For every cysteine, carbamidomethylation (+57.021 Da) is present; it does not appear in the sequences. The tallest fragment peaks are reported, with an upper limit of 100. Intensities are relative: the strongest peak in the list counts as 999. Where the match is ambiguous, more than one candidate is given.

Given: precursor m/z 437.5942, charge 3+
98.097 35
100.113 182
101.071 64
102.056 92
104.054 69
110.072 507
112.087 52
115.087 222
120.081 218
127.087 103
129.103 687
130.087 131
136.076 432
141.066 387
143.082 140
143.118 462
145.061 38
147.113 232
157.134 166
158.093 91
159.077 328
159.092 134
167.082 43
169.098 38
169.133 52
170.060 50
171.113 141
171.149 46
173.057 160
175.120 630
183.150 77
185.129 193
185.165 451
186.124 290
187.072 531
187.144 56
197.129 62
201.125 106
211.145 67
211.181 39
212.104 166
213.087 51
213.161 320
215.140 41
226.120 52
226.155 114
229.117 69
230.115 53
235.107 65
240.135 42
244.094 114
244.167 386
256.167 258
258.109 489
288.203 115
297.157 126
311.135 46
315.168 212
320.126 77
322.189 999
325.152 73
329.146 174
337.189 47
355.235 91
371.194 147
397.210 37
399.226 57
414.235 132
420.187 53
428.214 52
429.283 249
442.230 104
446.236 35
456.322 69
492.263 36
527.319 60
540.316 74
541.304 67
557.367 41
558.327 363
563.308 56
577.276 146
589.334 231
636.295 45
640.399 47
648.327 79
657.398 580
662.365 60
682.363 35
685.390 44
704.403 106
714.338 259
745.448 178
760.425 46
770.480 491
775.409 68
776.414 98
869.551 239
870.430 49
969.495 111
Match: ADAAIVLVEGKPK (0.99)
Intensity explained: 39%; Backbone bonds with an ion: 10 of 12; Precursor neutral mass: 1309.761 Da; Order not shown by the fragments: A1-D2, G10-K11
Marked peaks: 102.056: imm(E); 129.103: y1-H2O; 130.087: y1-NH3; 147.113: y1; 159.077: a2; 187.072: b2; 226.155: y2-H2O; 230.115: a3; 244.167: y2; 256.167: int. AAI; 258.109: b3; 297.157: int. EGK-H2O; 311.135: b4-H2O; 315.168: int. EGK; 329.146: b4; 355.235: y3-NH3; 371.194: int. DAAI; 399.226: int. LVEG; 414.235: a5; 429.283: y4; 442.230: b5; 540.316: y5-H2O; 541.304: b6; 558.327: y5; 657.398: y6; 770.480: y7; 869.551: y8

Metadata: Sample origin: Streptomyces rimosus subsp. rimosus. Experimental condition: material: cells. Proteins were cut into peptides with trypsin. Spectra from Q Exactive HF. The peak lists were processed by MaxQuant, which moves fragments of known charge to their 1+ m/z.